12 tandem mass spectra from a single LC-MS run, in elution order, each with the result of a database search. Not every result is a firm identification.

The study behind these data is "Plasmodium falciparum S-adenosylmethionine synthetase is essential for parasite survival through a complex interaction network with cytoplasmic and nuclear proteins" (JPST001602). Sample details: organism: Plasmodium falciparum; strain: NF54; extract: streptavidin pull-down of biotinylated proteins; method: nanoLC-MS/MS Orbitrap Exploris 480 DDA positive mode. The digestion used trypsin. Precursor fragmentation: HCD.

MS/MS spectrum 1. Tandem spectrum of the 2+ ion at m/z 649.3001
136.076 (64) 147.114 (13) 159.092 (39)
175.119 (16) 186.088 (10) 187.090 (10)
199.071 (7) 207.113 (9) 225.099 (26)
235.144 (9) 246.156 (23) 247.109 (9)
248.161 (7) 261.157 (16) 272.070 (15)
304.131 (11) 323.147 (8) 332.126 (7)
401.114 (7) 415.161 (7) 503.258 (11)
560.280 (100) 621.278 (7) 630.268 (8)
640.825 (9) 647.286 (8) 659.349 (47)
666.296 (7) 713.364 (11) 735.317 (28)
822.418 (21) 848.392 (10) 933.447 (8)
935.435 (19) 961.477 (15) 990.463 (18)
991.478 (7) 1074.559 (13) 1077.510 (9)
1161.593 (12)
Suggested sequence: no confident match

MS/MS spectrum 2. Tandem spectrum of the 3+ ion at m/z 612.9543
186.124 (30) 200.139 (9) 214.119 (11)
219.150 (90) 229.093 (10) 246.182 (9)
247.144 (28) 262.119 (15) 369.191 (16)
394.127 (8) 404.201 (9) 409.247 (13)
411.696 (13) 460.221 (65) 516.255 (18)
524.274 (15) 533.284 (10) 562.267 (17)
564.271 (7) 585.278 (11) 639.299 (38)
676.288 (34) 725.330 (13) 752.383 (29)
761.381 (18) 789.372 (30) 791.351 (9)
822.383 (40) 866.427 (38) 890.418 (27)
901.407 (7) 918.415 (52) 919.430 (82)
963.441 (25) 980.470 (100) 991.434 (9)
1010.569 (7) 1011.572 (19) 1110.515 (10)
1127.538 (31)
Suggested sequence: unidentified

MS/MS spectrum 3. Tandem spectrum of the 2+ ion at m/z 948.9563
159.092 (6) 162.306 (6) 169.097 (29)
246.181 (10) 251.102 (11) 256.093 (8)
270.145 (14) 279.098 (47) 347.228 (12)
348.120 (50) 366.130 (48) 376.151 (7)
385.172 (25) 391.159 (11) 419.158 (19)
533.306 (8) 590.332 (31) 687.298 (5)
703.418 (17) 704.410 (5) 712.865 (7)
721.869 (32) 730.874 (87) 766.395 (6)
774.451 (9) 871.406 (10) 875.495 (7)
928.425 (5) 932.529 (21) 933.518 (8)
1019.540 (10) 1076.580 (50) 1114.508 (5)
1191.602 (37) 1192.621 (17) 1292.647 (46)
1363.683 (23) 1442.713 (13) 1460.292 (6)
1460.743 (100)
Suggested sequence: none found

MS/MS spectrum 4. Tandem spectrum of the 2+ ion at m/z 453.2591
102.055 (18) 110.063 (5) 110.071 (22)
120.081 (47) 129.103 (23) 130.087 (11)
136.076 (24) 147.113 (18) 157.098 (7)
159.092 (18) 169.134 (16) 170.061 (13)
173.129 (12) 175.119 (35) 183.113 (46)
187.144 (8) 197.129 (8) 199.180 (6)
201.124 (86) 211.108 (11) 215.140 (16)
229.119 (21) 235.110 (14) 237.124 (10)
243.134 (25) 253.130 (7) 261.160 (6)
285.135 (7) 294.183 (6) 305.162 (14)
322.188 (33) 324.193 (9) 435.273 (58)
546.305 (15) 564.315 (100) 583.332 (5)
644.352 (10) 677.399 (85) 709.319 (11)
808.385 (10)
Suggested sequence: EVIEIFR
Probability correct: 0.95
Mods: none
Theoretical neutral mass: 904.5018 Da
Share of listed intensity explained: 65%
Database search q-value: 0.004
Order not shown by the fragments: E1-V2
Labelled peaks:
| m/z | ion |
|---|---|
| 175.119 | y1 |
| 322.188 | y2 |
| 435.273 | y3 |
| 564.315 | y4 |
| 677.399 | y5 |
| 229.119 | b2 |
| 305.162 | y2-NH3 |
| 546.305 | y4-H2O |
| 211.108 | b2-H2O |
| 324.193 | b3-H2O |
| 102.055 | a1 |
| 201.124 | a2 |
| 215.140 | int IE-CO |
| 243.134 | int IE |
| 261.160 | int IF |
| 120.081 | imm F |

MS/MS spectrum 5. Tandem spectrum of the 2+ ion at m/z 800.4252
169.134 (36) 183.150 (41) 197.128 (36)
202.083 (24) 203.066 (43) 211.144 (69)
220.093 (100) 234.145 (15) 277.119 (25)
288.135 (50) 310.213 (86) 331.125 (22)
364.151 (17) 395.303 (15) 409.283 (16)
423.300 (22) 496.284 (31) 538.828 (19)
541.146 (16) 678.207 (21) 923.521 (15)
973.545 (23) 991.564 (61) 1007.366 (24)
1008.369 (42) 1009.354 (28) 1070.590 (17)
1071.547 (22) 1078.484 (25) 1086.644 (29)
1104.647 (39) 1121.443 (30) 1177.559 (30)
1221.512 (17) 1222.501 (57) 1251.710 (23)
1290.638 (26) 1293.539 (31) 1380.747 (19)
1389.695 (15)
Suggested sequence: unknown

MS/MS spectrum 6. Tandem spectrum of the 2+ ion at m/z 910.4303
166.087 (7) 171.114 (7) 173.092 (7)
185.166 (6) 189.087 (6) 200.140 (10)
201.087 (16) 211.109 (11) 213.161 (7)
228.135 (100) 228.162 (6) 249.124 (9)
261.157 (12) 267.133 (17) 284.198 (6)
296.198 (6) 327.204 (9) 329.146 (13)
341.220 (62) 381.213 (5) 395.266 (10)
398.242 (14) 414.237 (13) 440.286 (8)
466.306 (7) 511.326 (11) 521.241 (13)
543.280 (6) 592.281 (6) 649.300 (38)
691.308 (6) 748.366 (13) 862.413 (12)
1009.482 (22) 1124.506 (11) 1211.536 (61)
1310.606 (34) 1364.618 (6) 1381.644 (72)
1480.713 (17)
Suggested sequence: not identified
Some peaks fit a peptide that may have been co-isolated: LNLVAVSDFNVGAMENK, charge 2, m/z 910.97; its peaks: b2 228.135, y2 261.157, b3 341.220, b4 440.286, b5 511.326, y4 521.241, y6 649.300, y7 748.366, y8 862.413, y9 1009.482, y10 1124.506, y11 1211.536, y12 1310.606, y13 1381.644, y14 1480.713

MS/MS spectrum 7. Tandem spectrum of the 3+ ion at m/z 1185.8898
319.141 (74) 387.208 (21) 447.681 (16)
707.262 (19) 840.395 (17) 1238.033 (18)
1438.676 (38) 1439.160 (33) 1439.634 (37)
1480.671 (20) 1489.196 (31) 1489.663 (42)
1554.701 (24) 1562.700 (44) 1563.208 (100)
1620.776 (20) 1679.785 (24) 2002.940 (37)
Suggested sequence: no confident match

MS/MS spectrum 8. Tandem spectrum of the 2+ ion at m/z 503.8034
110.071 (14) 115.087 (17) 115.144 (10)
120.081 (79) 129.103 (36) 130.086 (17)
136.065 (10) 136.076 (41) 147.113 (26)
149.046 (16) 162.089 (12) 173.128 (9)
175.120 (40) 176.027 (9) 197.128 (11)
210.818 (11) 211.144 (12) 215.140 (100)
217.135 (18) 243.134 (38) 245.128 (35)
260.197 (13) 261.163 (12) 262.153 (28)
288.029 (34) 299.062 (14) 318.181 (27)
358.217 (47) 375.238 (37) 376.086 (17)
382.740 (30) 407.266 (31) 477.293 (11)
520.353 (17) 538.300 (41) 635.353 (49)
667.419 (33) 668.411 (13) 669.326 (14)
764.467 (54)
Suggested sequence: LEPFLFLK
Probability correct: 0.95
Mods: none
Theoretical neutral mass: 1005.5899 Da
Share of listed intensity explained: 50%
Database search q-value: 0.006
Order not shown by the fragments: L1-E2
Labelled peaks:
| m/z | ion |
|---|---|
| 147.113 | y1 |
| 260.197 | y2 |
| 407.266 | y3 |
| 520.353 | y4 |
| 667.419 | y5 |
| 764.467 | y6 |
| 382.740 | y6(2+) |
| 243.134 | b2 |
| 129.103 | y1-H2O |
| 130.086 | y1-NH3 |
| 215.140 | a2 |
| 217.135 | int PF-CO |
| 245.128 | int PF |
| 261.163 | int FL |
| 120.081 | imm F |

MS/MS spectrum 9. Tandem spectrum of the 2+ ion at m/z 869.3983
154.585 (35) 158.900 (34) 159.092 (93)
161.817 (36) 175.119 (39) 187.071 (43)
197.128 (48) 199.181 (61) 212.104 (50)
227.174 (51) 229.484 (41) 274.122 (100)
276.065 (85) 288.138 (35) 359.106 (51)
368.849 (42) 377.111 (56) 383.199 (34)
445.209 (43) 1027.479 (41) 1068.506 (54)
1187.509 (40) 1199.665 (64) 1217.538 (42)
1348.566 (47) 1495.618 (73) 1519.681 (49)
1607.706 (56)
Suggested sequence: no reliable match

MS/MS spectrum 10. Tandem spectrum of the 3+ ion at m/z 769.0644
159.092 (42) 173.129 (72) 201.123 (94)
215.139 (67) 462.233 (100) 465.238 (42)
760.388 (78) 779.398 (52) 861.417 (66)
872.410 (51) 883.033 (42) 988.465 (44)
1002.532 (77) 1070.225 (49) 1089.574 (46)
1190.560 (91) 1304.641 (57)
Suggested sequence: KFQDDNITIDIIENALSNNK
Probability correct: 0.90
Mods: none
Theoretical neutral mass: 2304.1598 Da
Share of listed intensity explained: 65%
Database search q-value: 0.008
Order not shown by the fragments: K1-I7, T8-D10, I12-E13, N14-L16, S17-K20
Labelled peaks:
| m/z | ion |
|---|---|
| 462.233 | y4 |
| 760.388 | y7 |
| 1002.532 | y9 |
| 861.417 | b7 |
| 1190.560 | b10 |
| 872.410 | y8-NH3 |
| 173.129 | int LS-CO |
| 201.123 | int LS |
| 215.139 | int IT |

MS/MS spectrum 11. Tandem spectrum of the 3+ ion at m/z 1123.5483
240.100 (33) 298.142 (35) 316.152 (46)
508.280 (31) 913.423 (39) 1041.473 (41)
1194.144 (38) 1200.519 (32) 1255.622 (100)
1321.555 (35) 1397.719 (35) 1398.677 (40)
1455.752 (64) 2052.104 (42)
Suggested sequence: LDSIQNSQFHNLMQQETVTLQEFEDFVK
Probability correct: 0.60
Labelled peaks:
| m/z | ion |
|---|---|
| 508.280 | y4 |
| 913.423 | y7 |
| 1041.473 | y8 |
| 1255.622 | y10 |
| 1455.752 | y12 |
| 316.152 | b3 |
| 298.142 | b3-H2O |

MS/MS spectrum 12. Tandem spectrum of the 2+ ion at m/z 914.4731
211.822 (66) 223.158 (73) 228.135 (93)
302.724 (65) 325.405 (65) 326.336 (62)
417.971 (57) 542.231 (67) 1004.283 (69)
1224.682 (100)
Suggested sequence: LNDNFFNFLTDLNIK
Probability correct: 0.55
Labelled peaks:
| m/z | ion |
|---|---|
| 1224.682 | y10 |
| 228.135 | b2 |